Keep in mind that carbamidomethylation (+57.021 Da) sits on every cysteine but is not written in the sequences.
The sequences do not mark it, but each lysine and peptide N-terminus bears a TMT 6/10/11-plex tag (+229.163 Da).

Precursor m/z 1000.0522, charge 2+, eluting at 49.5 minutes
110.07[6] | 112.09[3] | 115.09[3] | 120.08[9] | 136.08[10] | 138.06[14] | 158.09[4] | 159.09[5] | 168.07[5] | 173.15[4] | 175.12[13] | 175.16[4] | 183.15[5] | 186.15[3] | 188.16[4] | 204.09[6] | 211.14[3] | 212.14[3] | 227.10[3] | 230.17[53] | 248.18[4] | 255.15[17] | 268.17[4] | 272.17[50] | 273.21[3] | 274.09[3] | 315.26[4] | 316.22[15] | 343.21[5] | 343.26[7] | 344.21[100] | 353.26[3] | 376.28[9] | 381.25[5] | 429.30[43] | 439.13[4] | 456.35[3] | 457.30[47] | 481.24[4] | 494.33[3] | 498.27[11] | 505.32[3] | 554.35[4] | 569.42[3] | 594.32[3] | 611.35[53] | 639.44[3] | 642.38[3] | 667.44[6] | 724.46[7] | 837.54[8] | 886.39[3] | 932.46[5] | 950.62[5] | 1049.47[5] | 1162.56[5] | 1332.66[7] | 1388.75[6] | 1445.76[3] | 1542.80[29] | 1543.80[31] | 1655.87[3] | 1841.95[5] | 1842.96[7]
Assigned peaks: 175.12 y1 +R; 272.17 y2 +P; 498.27 y4 +PE; 611.35 y5 +L; 1049.47 y8 +YCD; 1162.56 y9 +L; 1332.66 y11 +GL; 1445.76 y12 +I; 1542.80 y13 +P; 344.21 b1 +N; 457.30 b2 +I; 554.35 b3 +P; 667.44 b4 +I; 724.46 b5 +G; 837.54 b6 +L; 1388.75 b10; 158.09 y1-NH3; 255.15 y2-NH3; 481.24 y4-NH3; 316.22 a1; 429.30 a2; 639.44 a4; 183.15 int(IP-CO); 211.14 int(IP); 227.10 int(PE); 268.17 int(PIG); 381.25 int(IPIG); 439.13 int(YCD); 494.33 int(PIGLL); 112.09 Imm-R-NH3; 136.08 Imm-Y; 230.17 tag ion; 1543.80 y13 13C
Call: NIPIGLLYCDLPEPR
Probability: 99%
Competing matches: none found
Formula: C88[13C]4H148N21[15N]O25S | Calculated monoisotopic mass: 1998.0811 Da | Explained intensity: 79% | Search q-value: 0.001 | Neutral mass: 1998.090 Da | Order not fixed by the main ion series: Y8-D10, P12-E13

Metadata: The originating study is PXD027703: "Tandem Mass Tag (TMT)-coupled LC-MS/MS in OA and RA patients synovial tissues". Sample species: Homo sapiens. Sample conditions: run type: fraction series; material: synovial tissue; mixed groups: rheumatoid arthritis pools and osteoarthritis pools; extract: high pH reversed-phase peptide fraction. The peptides result from digestion with trypsin. Instrument: Q Exactive (fragmentation by HCD).